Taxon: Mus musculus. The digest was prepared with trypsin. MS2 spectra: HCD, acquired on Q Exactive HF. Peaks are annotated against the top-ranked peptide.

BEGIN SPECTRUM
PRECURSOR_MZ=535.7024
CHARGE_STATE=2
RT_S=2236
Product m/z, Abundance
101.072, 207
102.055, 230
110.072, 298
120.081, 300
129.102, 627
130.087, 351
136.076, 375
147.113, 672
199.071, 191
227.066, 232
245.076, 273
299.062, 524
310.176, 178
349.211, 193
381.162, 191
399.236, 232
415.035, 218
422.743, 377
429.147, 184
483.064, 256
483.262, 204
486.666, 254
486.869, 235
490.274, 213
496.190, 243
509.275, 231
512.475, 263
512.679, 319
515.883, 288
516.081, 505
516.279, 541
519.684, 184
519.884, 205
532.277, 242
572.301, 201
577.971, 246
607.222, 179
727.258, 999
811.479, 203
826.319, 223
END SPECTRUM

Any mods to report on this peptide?
Nope.

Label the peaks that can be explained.
imm(Q) 101.072
a1 102.055
y1-18 129.102
y1-17 130.087
y1 147.113
b2-18 227.066
b2 245.076
y3 381.162
b4-18 429.147
y4 496.190
y5-17 607.222
y6 727.258
y7 826.319

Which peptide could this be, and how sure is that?
EDVCQDCMK - 99%

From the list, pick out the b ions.
b2.

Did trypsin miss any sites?
There are none.